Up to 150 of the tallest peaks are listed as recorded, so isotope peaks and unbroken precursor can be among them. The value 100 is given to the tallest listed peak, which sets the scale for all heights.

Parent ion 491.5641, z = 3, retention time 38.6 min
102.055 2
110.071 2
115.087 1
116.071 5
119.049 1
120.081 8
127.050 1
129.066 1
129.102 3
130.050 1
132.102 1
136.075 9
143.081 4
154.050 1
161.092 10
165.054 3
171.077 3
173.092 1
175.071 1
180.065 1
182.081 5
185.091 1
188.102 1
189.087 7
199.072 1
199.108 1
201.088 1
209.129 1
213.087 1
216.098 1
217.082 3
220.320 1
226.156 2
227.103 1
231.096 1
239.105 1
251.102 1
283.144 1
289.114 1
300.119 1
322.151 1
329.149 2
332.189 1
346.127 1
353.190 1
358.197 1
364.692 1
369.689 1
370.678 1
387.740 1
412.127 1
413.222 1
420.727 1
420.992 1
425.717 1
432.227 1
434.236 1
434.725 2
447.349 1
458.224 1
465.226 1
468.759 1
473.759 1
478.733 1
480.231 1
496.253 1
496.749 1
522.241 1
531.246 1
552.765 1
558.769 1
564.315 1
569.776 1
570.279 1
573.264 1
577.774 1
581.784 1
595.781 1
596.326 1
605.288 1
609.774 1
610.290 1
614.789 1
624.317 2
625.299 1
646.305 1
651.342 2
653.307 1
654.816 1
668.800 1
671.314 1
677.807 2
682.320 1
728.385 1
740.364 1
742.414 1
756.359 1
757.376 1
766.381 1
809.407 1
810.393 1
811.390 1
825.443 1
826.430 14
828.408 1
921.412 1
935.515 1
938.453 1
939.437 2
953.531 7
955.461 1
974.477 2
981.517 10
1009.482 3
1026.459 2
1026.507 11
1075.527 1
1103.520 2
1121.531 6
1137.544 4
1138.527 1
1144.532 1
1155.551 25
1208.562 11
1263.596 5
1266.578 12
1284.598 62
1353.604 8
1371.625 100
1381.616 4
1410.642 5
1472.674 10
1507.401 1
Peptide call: TSEEAERRGQFY - 0.99
PTMs: none
Monoisotopic mass: 1471.6692 Da
Precursor error: +0.9 ppm
Share of listed intensity explained: 71%
Backbone bonds with an ion: 8 of 11
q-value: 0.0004
Source protein: Histone-lysine N-methyltransferase SUV39H2 (SUV39H2, Q9H5I1)
Taxon: Homo sapiens
Observed mass: 1471.670 Da
Stretches of unproven order: A5-E6, G9-Q10
Annotation:
182.08  y1
329.15  y2
826.43  y6
1026.51  y8
1155.55  y9
1284.60  y10
1371.63  y11
189.09  b2
480.23  b8^2
1144.53  b10
646.31  b11^2
653.31  y5-17
809.41  y6-17
938.45  y7-17
1009.48  y8-17
1137.54  y9-18
1138.53  y9-17
1266.58  y10-18
1353.60  y11-18
677.81  y11-17^2
171.08  b2-18
300.12  b3-18
161.09  a2
1472.67  prec
173.09  int. EA-28
199.07  int. SE-18
201.09  int. EA
217.08  int. SE
346.13  int. SEE
102.06  immonium E
120.08  immonium F
136.08  immonium Y

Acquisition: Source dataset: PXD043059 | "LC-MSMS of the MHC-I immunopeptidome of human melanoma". Species of origin: Homo sapiens. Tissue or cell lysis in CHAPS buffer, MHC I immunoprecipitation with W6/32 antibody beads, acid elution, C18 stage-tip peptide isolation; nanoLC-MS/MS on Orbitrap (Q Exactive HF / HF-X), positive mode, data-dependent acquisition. Sample conditions: extract: MHC class I immunoprecipitated peptides. The peptides were measured without protease digestion.